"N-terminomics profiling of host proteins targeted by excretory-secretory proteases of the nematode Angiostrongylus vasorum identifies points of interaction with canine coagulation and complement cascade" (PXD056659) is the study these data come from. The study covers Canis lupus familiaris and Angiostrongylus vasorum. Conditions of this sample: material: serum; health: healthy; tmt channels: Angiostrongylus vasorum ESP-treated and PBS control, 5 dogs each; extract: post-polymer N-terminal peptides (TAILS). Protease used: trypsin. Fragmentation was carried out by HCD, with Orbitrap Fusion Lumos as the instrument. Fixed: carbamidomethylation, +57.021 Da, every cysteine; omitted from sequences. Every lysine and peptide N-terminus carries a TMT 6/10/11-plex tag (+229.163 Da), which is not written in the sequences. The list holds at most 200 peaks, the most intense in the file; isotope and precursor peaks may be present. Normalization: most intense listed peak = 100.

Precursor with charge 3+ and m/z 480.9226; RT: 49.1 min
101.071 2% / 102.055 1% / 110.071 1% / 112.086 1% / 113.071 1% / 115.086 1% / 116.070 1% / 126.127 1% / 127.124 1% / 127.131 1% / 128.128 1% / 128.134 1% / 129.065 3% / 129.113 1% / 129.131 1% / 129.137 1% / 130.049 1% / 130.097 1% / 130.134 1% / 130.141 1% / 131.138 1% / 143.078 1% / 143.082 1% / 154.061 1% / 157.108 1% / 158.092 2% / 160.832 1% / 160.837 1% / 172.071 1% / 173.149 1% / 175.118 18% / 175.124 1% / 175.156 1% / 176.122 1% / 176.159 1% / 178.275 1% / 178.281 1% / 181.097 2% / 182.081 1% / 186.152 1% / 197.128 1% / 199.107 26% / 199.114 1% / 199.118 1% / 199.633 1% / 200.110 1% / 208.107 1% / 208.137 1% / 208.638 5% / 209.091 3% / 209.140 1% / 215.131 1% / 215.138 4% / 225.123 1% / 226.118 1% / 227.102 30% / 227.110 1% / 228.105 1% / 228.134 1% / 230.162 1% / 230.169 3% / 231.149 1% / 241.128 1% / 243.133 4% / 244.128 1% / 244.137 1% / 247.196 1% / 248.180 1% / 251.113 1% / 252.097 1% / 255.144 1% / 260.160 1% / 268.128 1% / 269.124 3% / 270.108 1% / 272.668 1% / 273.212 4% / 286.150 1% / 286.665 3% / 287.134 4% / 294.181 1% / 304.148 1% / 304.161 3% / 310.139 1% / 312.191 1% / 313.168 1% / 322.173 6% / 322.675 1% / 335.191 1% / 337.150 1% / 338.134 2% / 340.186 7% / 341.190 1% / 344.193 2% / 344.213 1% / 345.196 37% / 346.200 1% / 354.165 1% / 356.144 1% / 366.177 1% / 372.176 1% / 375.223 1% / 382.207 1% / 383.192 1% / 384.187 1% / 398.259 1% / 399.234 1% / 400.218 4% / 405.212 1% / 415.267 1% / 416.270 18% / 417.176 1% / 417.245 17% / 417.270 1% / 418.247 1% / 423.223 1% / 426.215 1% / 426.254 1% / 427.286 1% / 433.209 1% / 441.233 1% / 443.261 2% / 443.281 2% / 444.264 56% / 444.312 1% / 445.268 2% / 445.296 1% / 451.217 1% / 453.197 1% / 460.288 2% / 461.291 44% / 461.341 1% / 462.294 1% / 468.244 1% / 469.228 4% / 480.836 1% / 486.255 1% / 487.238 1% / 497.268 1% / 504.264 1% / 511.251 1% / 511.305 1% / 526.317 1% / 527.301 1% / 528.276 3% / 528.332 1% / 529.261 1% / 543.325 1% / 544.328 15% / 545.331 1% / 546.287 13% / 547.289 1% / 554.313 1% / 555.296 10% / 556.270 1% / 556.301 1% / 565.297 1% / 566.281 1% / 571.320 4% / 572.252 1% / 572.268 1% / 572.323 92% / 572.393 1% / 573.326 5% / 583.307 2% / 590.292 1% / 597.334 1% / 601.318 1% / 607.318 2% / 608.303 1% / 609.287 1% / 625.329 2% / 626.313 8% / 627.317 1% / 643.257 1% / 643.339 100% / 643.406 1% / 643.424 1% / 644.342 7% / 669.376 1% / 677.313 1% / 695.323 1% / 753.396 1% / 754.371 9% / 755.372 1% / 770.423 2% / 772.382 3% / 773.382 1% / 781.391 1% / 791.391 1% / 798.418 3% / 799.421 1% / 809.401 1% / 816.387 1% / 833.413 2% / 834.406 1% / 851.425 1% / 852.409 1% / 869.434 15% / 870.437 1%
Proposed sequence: DVQPEPELER [confident]
Calculated monoisotopic mass: 1439.7459 Da; Precursor mass error: +0.0 ppm; Stretches of unproven order: none
Ion assignments: y5+ (643.34); b3+ (572.32); b2+ (444.26); b1+ (345.20); internal-PE (227.10); internal-PE-CO (199.11); a2+ (416.27); y1+ (175.12); y3+ (417.25); a3+ (544.33); y7+ (869.43); y4+ (546.29); b3-NH3+ (555.30); y6-H2O+ (754.37); y5-NH3+ (626.31); y5+ isotope (644.34); internal-PEL (340.19); y5++ (322.17); b3+ isotope (573.33); internal-EL (243.13); y2-NH3+ (287.13); internal-EPEL (469.23); y3-NH3+ (400.22); internal-EL-CO (215.14); y6+ (772.38); intact tag (230.17); b5+ (798.42); y4-H2O+ (528.28); internal-PE-H2O (209.09); y2+ (304.16); a5+ (770.42); Imm-Q (101.07); y1-NH3+ (158.09); b2+ isotope (445.27); internal-EPE-H2O (338.13); y5-H2O+ (625.33); reporter ion (130.13); internal-QP (226.12); internal-EL-H2O (225.12); y7+ isotope (870.44); y7-H2O++ (426.22); reporter ion (127.13); reporter ion (129.13); reporter ion (128.13); reporter ion (128.13); b5-NH3+ (781.39); reporter ion (131.14); reporter ion (129.14); y4+ isotope (547.29); b4+ (669.38); reporter ion (126.13); Imm-R-NH3 (112.09); b1+ isotope (346.20); reporter ion (130.14); internal-PE isotope (228.11); y4-NH3+ (529.26); reporter ion (127.12); y7-NH3+ (852.41); y6-H2O+ isotope (755.37); y3+ isotope (418.25); a3+ isotope (545.33); internal-ELE-H2O (354.17); Imm-E (102.06); y6+ isotope (773.38); y7-H2O+ (851.43); y5-NH3+ isotope (627.32); internal-ELE (372.18); b3-H2O+ (554.31); y1-H2O+ (157.11); y3-H2O+ (399.23); internal-PEPE (453.20); y5++ isotope (322.68); b3-NH3+ isotope (556.30); a2+ isotope (417.27); y2-H2O+ (286.15); internal-PEPELE (695.32); internal-EPE (356.14); internal-PEL isotope (341.19); b2-H2O+ (426.25); b5+ isotope (799.42); internal-PEPEL (566.28); Imm-R (129.11); y5-H2O++ (313.17); y1+ isotope (176.12); internal-VQ (228.13); internal-EL isotope (244.14)